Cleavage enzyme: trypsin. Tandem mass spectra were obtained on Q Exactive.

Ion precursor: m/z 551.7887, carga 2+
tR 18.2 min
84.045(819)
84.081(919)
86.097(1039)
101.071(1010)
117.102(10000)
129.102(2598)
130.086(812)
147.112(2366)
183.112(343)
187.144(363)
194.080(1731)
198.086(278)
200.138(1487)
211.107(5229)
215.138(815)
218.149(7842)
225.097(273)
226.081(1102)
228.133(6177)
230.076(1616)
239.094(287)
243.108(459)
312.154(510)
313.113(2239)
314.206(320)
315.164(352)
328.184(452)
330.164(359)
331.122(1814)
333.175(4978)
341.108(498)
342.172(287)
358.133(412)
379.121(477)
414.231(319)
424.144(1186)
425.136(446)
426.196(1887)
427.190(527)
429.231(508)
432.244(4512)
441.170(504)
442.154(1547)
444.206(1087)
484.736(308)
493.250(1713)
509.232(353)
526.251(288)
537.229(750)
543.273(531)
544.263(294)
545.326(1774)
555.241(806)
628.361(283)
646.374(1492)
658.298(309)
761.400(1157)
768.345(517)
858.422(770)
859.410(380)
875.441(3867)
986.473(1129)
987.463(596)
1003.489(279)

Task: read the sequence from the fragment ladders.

Converting the precursor at m/z 551.7887 (2+) to neutral mass gives 1101.563 Da.

The y-ion series, read from the C-terminus, with a start of 19.018 (water plus a proton):
y1 147.112: +128.094 = K
y2 218.149: +71.037 = A
y3 333.175: +115.026 = D
y4 432.244: +99.069 = V
y5 545.326: +113.082 = L/I
y6 646.374: +101.048 = T
y7 761.400: +115.026 = D
y8 875.441: +114.041 = N
Difference between MH+ and the last y ion: 227.13 = maybe A + R, or L/I + N, or Q + V; order not shown

Beginning at a proton (1.007), read the b ions from the N-terminus:
b2 228.133: +227.126 = maybe A + R, or L/I + N, or Q + V; order not shown
b3 342.172: +114.039 = N

Putting the steps together: <227.126>NDTLVDAK. This is not a full sequence. Read L as L or I.

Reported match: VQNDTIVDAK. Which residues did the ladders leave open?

Gap 227.126 -> VQ (227.127)
Total: 1101.567 Da calculated, 1101.563 Da from the precursor.

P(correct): 99%
Fragment matches:
y(2) 218.149
b(2) 228.133
b(2)-17 211.107
y(3) 333.175
y(4) 432.244
y(8) 875.441
y(1)-18 129.102
y(1) 147.112
int NDT-18 313.113
int NDT 331.122
y(5) 545.326
y(9)-18^2 493.250
int ND 230.076
y(6) 646.374
a(2) 200.138
y(7) 761.400
y(9)-17 986.473
int NDTI 444.206
imm L/I 86.097
imm Q 101.071
imm K-17 84.081
imm Q-17 84.045
int TI 215.138
y(1)-17 130.086
y(8)-17 858.422
parent-17^2 543.273
int DTI-18 312.154
int DTIV 429.231
int QN 243.108
int IVD 328.184
int QND 358.133
int TI-28 187.144
int DTI 330.164
y(3)-18 315.164
int TIV 314.206
y(4)-18 414.231
b(3) 342.172
y(6)-18 628.361